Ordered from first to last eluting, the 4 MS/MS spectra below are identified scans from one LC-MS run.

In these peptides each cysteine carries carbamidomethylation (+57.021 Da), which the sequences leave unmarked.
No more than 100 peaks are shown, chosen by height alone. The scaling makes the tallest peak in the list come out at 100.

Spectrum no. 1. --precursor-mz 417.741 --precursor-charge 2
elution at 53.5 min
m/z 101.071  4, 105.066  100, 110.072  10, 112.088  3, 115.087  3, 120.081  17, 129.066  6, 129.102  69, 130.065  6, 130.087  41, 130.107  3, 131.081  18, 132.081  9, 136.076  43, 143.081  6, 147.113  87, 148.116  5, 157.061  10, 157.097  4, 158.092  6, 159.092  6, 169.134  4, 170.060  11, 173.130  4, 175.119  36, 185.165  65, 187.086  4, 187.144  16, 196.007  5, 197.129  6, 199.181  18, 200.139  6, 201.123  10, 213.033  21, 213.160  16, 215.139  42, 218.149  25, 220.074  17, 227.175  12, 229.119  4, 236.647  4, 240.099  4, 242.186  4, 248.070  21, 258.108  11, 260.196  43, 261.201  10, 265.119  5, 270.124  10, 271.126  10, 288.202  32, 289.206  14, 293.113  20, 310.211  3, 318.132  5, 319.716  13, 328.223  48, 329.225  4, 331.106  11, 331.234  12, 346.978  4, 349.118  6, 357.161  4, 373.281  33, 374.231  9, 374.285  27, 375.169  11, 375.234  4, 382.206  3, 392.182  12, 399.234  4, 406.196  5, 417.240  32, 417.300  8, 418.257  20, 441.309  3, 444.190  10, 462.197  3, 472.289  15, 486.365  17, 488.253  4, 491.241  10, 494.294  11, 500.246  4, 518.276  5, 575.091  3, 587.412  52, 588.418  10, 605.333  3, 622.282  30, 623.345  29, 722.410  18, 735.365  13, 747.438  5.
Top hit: SCTILIK
Posterior probability: 99%
Ion assignments:
  129.102 y1-H2O
  130.087 y1-NH3
  130.107 y1-H2O iso1
  147.113 y1
  148.116 y1 iso1
  220.074 a2
  242.186 y2-H2O
  248.070 b2
  260.196 y2
  261.201 y2 iso1
  310.211 int. TIL-H2O
  328.223 int. TIL
  329.225 int. TIL iso1
  331.106 b3-H2O
  349.118 b3
  357.161 int. CTI-H2O
  373.281 y3
  375.169 int. CTI
  441.309 int. TILI
  444.190 b4-H2O
  462.197 b4
  486.365 y4
  488.253 int. CTIL
  587.412 y5
  588.418 y5 iso1
  747.438 y6

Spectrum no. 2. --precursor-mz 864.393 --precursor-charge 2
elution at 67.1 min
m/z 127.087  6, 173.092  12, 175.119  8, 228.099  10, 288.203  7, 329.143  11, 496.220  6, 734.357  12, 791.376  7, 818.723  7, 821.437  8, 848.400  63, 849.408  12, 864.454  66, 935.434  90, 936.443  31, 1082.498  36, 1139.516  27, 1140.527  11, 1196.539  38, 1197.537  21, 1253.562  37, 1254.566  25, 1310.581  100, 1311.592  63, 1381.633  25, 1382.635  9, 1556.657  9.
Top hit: ASTAGGSGGFSGGGGSNMLR
Posterior probability: 90%
Ion assignments:
  173.092 int. TA
  175.119 y1
  288.203 y2
  734.357 y7
  791.376 y8
  848.400 y9
  849.408 y9 iso1
  935.434 y10
  936.443 y10 iso1
  1082.498 y11
  1139.516 y12
  1140.527 y12 iso1
  1196.539 y13
  1197.537 y13 iso1

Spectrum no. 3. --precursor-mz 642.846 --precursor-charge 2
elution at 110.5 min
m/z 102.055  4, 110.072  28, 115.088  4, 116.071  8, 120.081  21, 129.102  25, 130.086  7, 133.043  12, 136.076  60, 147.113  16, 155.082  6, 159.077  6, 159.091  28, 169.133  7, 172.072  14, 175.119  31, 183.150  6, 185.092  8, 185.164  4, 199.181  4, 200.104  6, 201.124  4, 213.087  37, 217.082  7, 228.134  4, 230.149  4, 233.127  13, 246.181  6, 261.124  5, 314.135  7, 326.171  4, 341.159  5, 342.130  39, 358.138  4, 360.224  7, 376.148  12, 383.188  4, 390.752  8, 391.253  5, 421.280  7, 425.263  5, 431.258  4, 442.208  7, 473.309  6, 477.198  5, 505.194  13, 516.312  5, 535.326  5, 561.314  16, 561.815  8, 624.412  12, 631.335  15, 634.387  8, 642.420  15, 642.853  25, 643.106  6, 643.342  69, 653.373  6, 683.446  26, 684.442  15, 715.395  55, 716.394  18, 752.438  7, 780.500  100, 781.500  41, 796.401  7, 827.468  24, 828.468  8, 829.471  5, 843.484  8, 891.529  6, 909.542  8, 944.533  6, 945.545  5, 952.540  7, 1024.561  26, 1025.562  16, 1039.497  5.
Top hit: YPDEPPLLNVK
Posterior probability: 99%
Ion assignments:
  102.055 imm. E
  129.102 y1-H2O
  130.086 y1-NH3
  136.076 imm. Y
  147.113 y1
  233.127 a2
  246.181 y2
  261.124 b2
  342.130 int. PDE
  358.138 b3-H2O
  360.224 y3
  376.148 b3
  390.752 y7++
  391.253 y7++ iso1
  421.280 int. PPLL
  473.309 y4
  477.198 a4
  505.194 b4
  535.326 int. PPLLN
  561.314 y10++
  561.815 y10++ iso1
  683.446 y6
  780.500 y7
  781.500 y7 iso1
  891.529 y8-H2O
  909.542 y8
  1024.561 y9
  1025.562 y9 iso1

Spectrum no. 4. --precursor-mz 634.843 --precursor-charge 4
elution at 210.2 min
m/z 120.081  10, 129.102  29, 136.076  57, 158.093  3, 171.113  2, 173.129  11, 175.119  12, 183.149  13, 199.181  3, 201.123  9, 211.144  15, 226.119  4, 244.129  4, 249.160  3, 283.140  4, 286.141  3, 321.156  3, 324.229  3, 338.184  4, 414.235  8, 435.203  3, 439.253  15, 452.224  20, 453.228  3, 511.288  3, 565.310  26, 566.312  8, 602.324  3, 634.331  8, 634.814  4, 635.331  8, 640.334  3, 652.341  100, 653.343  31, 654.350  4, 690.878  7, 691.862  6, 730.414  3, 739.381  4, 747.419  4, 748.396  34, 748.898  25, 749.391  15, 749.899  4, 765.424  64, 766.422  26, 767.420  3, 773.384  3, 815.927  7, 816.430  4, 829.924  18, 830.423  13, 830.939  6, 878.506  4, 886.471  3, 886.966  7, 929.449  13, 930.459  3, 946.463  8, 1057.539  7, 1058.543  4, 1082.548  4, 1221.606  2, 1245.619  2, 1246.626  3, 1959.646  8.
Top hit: LGDKPETGMKPLLDYLLSLNYR
Posterior probability: 99%
Ion assignments:
  136.076 imm. Y
  158.093 y1-NH3
  171.113 b2
  173.129 int. LS-CO
  175.119 y1
  183.149 int. PL-CO
  201.123 int. LS
  211.144 int. PL
  244.129 int. DK
  286.141 b3
  321.156 y2-NH3
  324.229 int. PLL
  338.184 y2
  414.235 b4
  435.203 y3-NH3
  439.253 int. PLLD
  452.224 y3
  453.228 y3 iso1
  511.288 b5
  565.310 y4
  566.312 y4 iso1
  640.334 b6
  652.341 y5
  653.343 y5 iso1
  654.350 y5 iso2
  690.878 b13++
  739.381 b14-H2O++
  747.419 y6-H2O
  748.396 b14++
  748.898 b14++ iso1
  765.424 y6
  766.422 y6 iso1
  767.420 y6 iso2
  829.924 b15++
  830.423 b15++ iso1
  878.506 y7
  886.471 b16++
  929.449 b9
  930.459 b9 iso1
  1057.539 b10
  1058.543 b10 iso1

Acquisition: Peptides were generated by digestion with trypsin. Run on Q Exactive.